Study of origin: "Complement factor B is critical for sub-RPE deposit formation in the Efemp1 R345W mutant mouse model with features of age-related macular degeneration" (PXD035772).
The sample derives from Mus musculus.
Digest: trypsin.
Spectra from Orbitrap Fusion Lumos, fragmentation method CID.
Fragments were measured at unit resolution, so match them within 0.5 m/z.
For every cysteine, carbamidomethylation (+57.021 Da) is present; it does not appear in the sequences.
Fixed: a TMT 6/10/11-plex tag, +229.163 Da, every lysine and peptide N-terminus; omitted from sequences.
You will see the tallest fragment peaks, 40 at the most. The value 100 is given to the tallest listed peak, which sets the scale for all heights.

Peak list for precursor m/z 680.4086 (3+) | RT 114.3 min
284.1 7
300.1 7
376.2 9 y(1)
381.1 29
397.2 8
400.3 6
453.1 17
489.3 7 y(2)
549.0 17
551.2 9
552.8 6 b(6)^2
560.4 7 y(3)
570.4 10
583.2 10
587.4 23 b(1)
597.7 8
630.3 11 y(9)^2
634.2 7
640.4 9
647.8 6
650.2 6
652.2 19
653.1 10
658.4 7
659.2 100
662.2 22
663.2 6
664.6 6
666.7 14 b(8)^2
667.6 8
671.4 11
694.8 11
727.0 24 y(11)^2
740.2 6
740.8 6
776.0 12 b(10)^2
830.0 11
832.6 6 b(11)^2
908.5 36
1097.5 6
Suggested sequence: KPPPPELDM[+15.9949]AIK
Confidence: very strong, 99%
Close rivals: nothing close
Mods: oxidation on M9; Molecular formula: C85[13C]12H162N17[15N]3O24S; Theoretical neutral mass: 2038.2105 Da; Error: -3.2 ppm; Share of listed intensity explained: 22%; Source protein: UPF0690 protein C1orf52 homolog (Q9CWU4); Protein positions: 114-125; Species: Mus musculus; Neutral mass: 2038.204 Da